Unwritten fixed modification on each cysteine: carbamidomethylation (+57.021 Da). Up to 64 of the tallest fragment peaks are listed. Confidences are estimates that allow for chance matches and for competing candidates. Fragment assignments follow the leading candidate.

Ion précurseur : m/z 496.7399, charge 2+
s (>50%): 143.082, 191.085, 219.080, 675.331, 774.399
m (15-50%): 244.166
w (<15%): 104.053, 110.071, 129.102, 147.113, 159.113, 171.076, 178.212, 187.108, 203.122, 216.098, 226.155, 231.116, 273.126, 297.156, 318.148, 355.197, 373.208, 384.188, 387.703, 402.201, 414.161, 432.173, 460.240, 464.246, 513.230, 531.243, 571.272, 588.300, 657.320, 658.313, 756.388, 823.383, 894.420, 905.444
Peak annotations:
147.11	y(1) +K
244.17	y(2) +P
373.21	y(3) +E
460.24	y(4) +S
588.30	y(5) +Q
675.33	y(6) +S
774.40	y(7) +V
387.70	y(7) 2+
905.44	y(8) +M
219.08	b(2) +SM
318.15	b(3) +V
129.10	y(1)-H2O
226.16	y(2)-H2O
355.20	y(3)-H2O
571.27	y(5)-NH3
657.32	y(6)-H2O
756.39	y(7)-H2O
191.09	a(2)
159.11	internal VS-CO
187.11	internal VS
203.12	internal MV-CO
216.10	internal SQ
231.12	internal MV
402.20	internal VSQS
432.17	internal SQSE
104.05	M immonium
658.31	y(6)-H2O 13C
Shortlist:
1) SMVSQSEPK | almost certain
PTMs: none; Molecular formula: C40H69N11O16S; Precursor mass error: +0.8 ppm; Intensity explained: 84%; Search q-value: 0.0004; Measured neutral mass: 991.465 Da

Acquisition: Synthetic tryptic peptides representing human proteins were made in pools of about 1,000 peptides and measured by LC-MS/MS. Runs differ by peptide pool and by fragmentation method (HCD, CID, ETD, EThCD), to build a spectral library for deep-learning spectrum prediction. Sample details: run type: standard; material: synthetic tryptic peptide pool. Instrument used: Orbitrap Fusion ETD. Fragmentation used: HCD. Source: synthetic peptides.